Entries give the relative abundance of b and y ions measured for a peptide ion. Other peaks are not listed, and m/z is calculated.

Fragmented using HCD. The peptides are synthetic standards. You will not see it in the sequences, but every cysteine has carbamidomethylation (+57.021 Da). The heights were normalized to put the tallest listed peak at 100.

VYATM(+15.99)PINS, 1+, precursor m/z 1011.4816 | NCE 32
220.093/38.0 y2
263.139/24.0 b2
333.177/7.0 y3
334.176/22.0 b3
430.230/100.0 y4
435.224/24.0 b4
577.265/16.0 y5
582.259/22.0 b5

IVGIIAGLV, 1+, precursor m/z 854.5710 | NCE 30
118.086/2.0 y1
213.160/26.0 b2
231.170/3.0 y2
270.181/92.0 b3
288.192/5.0 y3
359.229/4.0 y4
383.265/100.0 b4
472.313/11.0 y5
496.349/15.0 b5
567.386/11.0 b6
585.397/3.0 y6
624.408/50.0 b7
737.492/9.0 b8

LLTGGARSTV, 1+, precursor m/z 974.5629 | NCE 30
227.175/12.0 b2
442.266/10.0 b5
462.267/12.0 y4
513.303/17.0 b6
533.304/7.0 y5
647.347/16.0 y7
669.404/100.0 b7
748.395/14.0 y8
756.436/41.0 b8
857.484/38.0 b9

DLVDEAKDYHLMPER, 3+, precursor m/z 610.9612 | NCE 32
175.119/28.0 y1
229.118/91.0 b2
328.187/5.0 b3
391.703/14.0 y6²⁺
401.214/51.0 y3
473.234/24.0 y7²⁺
530.748/7.0 y8²⁺
532.255/54.0 y4
593.772/7.0 b10²⁺
594.795/22.0 y9²⁺
630.314/32.0 y10²⁺
645.339/55.0 y5
694.835/23.0 y11²⁺
752.348/100.0 y12²⁺
771.388/8.0 b7
782.398/22.0 y6
801.883/68.0 y13²⁺
886.415/13.0 b8
945.461/20.0 y7
1049.479/8.0 b9
1060.488/23.0 y8
1188.583/4.0 y9

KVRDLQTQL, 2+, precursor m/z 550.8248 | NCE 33
132.102/14.0 y1
260.160/17.0 y2
306.695/3.0 b5²⁺
361.208/11.0 y3
370.724/20.0 b6²⁺
384.272/10.0 b3
421.248/43.0 b7²⁺
485.277/54.0 b8²⁺
489.267/3.0 y4
499.299/21.0 b4
612.383/21.0 b5
740.441/100.0 b6
841.489/47.0 b7
873.479/13.0 y7
969.548/17.0 b8
972.547/12.0 y8

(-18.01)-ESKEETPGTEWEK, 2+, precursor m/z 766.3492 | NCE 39
147.113/56.0 y1
199.071/7.0 b2
276.155/45.0 y2
327.166/29.0 b3
423.703/4.0 y7²⁺
456.209/100.0 b4
462.235/84.0 y3
471.214/2.0 b9²⁺
585.251/26.0 b5
591.277/20.0 y4
686.299/14.0 b6
692.325/11.0 y5
749.346/19.0 y6
840.373/4.0 b8
846.399/99.0 y7
941.421/2.0 b9
947.447/16.0 y8
1070.464/4.0 b10
1076.490/5.0 y9
1205.532/4.0 y10
1256.543/1.0 b11

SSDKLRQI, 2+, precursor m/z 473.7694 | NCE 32
132.102/7.0 y1
175.071/24.0 b2
290.098/4.0 b3
329.224/25.0 y5²⁺
344.193/7.0 b6²⁺
386.737/29.0 y6²⁺
408.222/25.0 b7²⁺
416.262/47.0 y3
430.253/40.0 y7²⁺
529.346/100.0 y4
531.277/5.0 b5
657.441/51.0 y5
687.378/8.0 b6
772.468/57.0 y6
815.437/10.0 b7
859.500/9.0 y7

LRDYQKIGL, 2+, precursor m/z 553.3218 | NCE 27
132.102/4.0 y1
189.123/11.0 y2
270.192/4.0 b2
302.207/14.0 y3
338.674/2.0 b5²⁺
385.219/6.0 b3
402.722/16.0 b6²⁺
430.302/6.0 y4
459.264/100.0 b7²⁺
487.775/27.0 b8²⁺
496.780/23.0 y8²⁺
548.283/9.0 b4
676.341/48.0 b5
721.424/2.0 y6
804.436/72.0 b6
836.451/2.0 y7
917.520/9.0 b7
974.542/1.0 b8
992.552/2.0 y8

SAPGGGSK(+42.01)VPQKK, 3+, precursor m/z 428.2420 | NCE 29
147.113/8.3 y1
159.076/20.8 b2
250.663/16.7 y4²⁺
275.208/12.5 y2
385.250/3.1 y6²⁺
403.266/3.1 y3
428.766/3.1 y7²⁺
457.277/5.2 y8²⁺
485.788/13.5 y9²⁺
500.319/100.0 y4
514.298/47.9 y10²⁺
562.825/63.5 y11²⁺
598.343/2.1 y12²⁺
599.388/11.5 y5
769.493/3.1 y6
856.525/1.0 y7
913.547/2.1 y8
970.568/4.2 y9
1027.589/8.3 y10

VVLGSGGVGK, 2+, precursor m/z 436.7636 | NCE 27
199.144/34.0 b2
204.134/2.0 y2
303.203/1.0 y3
312.228/2.0 b3
337.695/6.0 y8²⁺
360.224/1.0 y4
387.229/2.0 y9²⁺
417.246/2.0 y5
504.278/5.0 y6
561.299/31.0 y7
674.383/100.0 y8
773.452/9.0 y9

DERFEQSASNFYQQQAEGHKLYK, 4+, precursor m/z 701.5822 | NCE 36
147.113/50.0 y1
245.077/15.0 b2
292.164/9.0 y7³⁺
310.176/57.0 y2
339.148/19.0 b5²⁺
373.221/4.0 y6²⁺
401.178/27.0 b3
403.177/22.0 b6²⁺
423.260/36.0 y3
446.693/28.0 b7²⁺
473.261/5.0 y8²⁺
482.212/7.0 b8²⁺
525.728/7.0 b9²⁺
537.291/3.0 y9²⁺
548.246/28.0 b4
551.355/27.0 y4
601.320/15.0 y10²⁺
665.349/28.0 y11²⁺
677.289/100.0 b5
745.436/32.0 y6
746.881/67.0 y12²⁺
805.348/63.0 b6
820.415/33.0 y13²⁺
874.478/8.0 y7
877.436/22.0 y14²⁺
892.380/38.0 b7
920.952/32.0 y15²⁺
945.515/38.0 y8
956.471/7.0 y16²⁺
963.417/26.0 b8
999.987/5.0 y17²⁺
1050.449/11.0 b9
1073.574/15.0 y9
1164.492/16.0 b10
1201.632/14.0 y10
1329.691/6.0 y11

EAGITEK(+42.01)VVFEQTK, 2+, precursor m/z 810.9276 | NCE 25
147.113/8.0 y1
201.087/2.0 b2
248.160/9.0 y2
258.108/23.0 b3
371.193/14.0 b4
376.219/12.0 y3
472.240/2.0 b5
505.262/19.0 y4
510.790/1.0 y8²⁺
601.283/2.0 b6
625.835/16.0 y10²⁺
652.330/51.0 y5
710.888/3.0 y12²⁺
746.406/6.0 y13²⁺
751.398/47.0 y6
771.388/5.0 b7
850.467/38.0 y7
870.457/12.0 b8
969.525/10.0 b9
1020.572/39.0 y8
1116.594/5.0 b10
1149.615/35.0 y9
1250.663/100.0 y10
1420.768/5.0 y12